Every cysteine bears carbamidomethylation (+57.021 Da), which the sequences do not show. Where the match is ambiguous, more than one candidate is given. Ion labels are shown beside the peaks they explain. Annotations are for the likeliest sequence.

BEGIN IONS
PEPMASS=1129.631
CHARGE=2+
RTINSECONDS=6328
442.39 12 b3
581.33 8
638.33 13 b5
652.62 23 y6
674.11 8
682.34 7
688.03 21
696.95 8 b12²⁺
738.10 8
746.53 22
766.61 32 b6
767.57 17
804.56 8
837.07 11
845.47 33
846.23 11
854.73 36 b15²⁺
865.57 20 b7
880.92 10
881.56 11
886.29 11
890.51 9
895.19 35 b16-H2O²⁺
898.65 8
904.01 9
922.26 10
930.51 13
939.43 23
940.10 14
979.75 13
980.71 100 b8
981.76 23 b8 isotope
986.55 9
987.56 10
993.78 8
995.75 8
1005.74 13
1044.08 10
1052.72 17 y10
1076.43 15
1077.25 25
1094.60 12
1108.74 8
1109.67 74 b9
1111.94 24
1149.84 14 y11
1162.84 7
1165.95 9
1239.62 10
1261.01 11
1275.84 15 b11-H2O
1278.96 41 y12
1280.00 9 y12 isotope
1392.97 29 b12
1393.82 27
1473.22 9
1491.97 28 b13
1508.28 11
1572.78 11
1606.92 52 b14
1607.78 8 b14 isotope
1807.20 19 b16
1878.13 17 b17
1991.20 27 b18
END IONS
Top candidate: R(+10)FQPVQVDEPSVVDTVAILK(+8)
Probability correct: 99%
Mods: a heavy SILAC label on R1 and a heavy SILAC label on K20
Formula: C89[13C]12H166N20[15N]6O31
Matched intensity: 56%
Bonds covered: 14 of 19
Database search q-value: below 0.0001
From protein: ATP-dependent Clp protease ATP-binding subunit ClpC (clpC, Q99W78)
Protein's organism: Staphylococcus aureus
Order not fixed by the main ion series: R1-Q3, P4-V5, S11-V12, L19-K20

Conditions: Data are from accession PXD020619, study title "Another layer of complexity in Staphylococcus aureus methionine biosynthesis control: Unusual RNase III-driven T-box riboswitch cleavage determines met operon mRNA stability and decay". The analysed material came from Staphylococcus aureus subsp. aureus str. Newman. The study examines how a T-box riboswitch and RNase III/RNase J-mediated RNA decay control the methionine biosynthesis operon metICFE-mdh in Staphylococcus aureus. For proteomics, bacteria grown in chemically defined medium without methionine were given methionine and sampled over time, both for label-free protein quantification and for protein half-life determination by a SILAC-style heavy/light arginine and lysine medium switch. Enzyme: trypsin. The data were collected using CID fragmentation. MS2 resolution: low (0.5 m/z tolerance).